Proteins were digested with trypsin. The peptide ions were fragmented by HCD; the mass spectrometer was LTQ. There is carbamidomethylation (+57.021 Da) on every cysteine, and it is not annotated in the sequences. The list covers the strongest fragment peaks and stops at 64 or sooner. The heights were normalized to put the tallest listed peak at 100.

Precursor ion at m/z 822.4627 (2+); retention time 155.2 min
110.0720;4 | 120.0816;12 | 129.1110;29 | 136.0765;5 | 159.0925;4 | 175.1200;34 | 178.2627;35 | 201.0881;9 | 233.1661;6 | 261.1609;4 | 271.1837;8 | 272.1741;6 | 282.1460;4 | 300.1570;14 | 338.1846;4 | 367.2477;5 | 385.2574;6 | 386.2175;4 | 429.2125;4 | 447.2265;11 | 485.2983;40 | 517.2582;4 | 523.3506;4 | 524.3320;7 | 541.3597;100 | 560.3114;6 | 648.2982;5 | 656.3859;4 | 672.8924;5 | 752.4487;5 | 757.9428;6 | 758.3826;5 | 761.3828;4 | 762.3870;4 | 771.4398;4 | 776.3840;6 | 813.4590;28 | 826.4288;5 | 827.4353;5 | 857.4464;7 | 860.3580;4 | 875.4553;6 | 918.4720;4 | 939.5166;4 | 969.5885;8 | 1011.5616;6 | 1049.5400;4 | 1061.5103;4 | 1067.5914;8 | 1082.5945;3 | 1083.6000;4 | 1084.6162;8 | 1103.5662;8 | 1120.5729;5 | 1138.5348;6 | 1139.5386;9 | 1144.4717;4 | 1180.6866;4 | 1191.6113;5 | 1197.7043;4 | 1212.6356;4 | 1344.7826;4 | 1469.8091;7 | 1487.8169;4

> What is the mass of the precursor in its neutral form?
M = (m/z − 1.00728) × 2 = 1642.911 Da.

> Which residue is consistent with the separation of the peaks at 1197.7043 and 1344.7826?
Taking the difference yields 147.0783, in agreement with phenylalanine (F), residue mass 147.0684.

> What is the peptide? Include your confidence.
1. EAVFIDTVLDPLRR	99%

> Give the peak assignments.
120.0816 imm F | 175.1200 y1 | 201.0881 b2 | 233.1661 internal FI-CO | 261.1609 internal FI | 282.1460 b3-H2O | 300.1570 b3 | 367.2477 internal PLR | 429.2125 b4-H2O | 447.2265 b4 | 485.2983 y8++ | 523.3506 y4-H2O | 524.3320 y4-NH3 | 541.3597 y4 | 560.3114 b5 | 656.3859 y5 | 672.8924 y11++ | 752.4487 y6-NH3 | 757.9428 y13++ | 758.3826 b7-H2O | 776.3840 b7 | 813.4590 precursor-H2O++ | 857.4464 b8-H2O | 875.4553 b8 | 969.5885 y8 | 1067.5914 y9-NH3 | 1084.6162 y9 | 1103.5662 b10 | 1197.7043 y10 | 1344.7826 y11 | 1469.8091 b13